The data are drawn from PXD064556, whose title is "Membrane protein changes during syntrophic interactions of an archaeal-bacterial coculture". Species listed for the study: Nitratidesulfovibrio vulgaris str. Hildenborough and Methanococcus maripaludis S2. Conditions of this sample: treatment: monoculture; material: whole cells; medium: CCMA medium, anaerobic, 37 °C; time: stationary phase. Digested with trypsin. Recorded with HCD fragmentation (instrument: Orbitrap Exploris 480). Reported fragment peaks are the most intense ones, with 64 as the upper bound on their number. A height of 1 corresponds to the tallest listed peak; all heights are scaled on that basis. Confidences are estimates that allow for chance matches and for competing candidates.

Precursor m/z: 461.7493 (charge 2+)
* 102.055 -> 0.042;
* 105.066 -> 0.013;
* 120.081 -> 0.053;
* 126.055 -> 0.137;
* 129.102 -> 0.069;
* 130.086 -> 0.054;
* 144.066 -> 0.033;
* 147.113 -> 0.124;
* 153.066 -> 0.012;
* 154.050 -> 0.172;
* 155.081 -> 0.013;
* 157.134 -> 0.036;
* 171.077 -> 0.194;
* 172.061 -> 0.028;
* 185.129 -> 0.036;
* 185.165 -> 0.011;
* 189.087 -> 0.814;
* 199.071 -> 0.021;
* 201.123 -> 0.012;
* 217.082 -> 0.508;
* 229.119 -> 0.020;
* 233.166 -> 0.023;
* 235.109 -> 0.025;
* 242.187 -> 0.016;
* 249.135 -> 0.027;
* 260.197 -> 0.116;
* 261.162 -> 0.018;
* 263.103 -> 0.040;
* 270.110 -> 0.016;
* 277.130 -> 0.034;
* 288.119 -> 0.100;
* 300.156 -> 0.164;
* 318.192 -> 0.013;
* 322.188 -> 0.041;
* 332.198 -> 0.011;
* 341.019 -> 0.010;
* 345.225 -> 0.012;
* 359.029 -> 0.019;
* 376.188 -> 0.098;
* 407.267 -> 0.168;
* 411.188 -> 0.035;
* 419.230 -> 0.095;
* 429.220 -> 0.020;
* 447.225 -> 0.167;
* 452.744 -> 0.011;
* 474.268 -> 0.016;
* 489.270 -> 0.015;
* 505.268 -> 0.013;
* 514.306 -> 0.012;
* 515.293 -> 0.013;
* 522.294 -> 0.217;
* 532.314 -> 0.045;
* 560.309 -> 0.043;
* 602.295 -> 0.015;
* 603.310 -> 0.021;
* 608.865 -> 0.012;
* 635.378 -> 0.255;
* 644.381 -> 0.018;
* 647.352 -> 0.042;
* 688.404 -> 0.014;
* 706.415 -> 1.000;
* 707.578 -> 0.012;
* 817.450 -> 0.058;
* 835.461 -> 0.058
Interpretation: SEALDFLK
Confidence: 0.50
Runners-up: SEAIDFLK (0.50)
These differ only by I and L, which have the same mass.
Marked peaks for the first candidate: immonium E 102.055 | immonium F 120.081 | y1-H2O 129.102 | y1-NH3 130.086 | y1 147.113 | AL-CO internal 157.134 | AL internal 185.129 | a2 189.087 | b2-H2O 199.071 | LD-CO internal 201.123 | b2 217.082 | LD internal 229.119 | FL-CO internal 233.166 | DF-CO internal 235.109 | y2-H2O 242.187 | y2 260.197 | FL internal 261.162 | DF internal 263.103 | b3-H2O 270.110 | b3 288.119 | ALD internal 300.156 | y5++ 318.192 | LDF internal 376.188 | y3 407.267 | ALDF internal 447.225 | parent-H2O++ 452.744 | LDFL internal 489.270 | y4-NH3 505.268 | y4 522.294 | y5 635.378 | y6-H2O 688.404 | y6 706.415 | y7-H2O 817.450 | y7 835.461